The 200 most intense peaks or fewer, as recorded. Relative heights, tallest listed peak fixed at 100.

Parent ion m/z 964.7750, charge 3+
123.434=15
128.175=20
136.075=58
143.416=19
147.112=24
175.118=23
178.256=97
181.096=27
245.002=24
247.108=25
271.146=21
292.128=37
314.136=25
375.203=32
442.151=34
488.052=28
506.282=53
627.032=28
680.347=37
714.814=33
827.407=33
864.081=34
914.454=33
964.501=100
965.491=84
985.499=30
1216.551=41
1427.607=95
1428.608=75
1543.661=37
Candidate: YQQSQDIFNIIDPDDDASFSSPPHR, fairly high
Modifications: none
Chemical formula: C126H182N34O45
Theoretical neutral mass: 2891.2998 Da
Fragment assignments: 136.075: Imm-Y; 175.118: y1; 292.128: b2; 375.203: internal IFN; 506.282: y4; 680.347: y6; 827.407: y7; 914.454: y8; 985.499: y9; 1427.607: y13; 1428.608: y13 isotope

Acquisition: Sample conditions: organism: Saccharomyces cerevisiae. Enzymatic digestion was performed using trypsin. Peptides were fragmented with HCD.